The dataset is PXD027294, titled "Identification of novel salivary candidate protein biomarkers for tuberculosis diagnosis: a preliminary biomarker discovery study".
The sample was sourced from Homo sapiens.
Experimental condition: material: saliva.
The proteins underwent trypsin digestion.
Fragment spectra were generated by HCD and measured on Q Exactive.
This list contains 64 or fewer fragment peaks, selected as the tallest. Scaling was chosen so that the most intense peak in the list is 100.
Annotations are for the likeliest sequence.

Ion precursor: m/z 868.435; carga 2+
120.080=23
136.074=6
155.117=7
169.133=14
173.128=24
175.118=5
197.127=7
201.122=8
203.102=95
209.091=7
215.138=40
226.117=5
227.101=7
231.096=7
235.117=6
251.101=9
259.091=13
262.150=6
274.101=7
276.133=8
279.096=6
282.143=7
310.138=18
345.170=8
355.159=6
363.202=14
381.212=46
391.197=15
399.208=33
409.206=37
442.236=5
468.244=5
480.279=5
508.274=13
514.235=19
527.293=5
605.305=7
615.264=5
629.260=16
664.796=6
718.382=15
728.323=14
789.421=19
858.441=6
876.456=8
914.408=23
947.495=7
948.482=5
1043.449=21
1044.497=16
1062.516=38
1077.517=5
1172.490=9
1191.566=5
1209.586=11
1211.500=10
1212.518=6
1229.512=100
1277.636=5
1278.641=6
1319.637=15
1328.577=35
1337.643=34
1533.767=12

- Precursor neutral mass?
  In daltons, 1734.855, from (m/z − 1.00728) × 2.

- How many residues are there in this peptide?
  Number of residues: 16.

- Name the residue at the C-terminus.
  S, that is, serine.

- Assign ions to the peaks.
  [(120.080, "immonium F"), (203.102, "y2"), (235.117, "b2"), (274.101, "int SAD"), (345.170, "b3-H2O"), (355.159, "int PQE"), (381.212, "y4-H2O"), (468.244, "int PQEL"), (605.305, "b5"), (718.382, "b6"), (789.421, "b7"), (858.441, "b8-H2O"), (876.456, "b8"), (947.495, "b9"), (1044.497, "b10-H2O"), (1062.516, "b10"), (1191.566, "b11-H2O"), (1209.586, "b11"), (1319.637, "b12-H2O"), (1337.643, "b12"), (1533.767, "b14")]

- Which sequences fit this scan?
  1) HPQELLASADFQPVPS, firm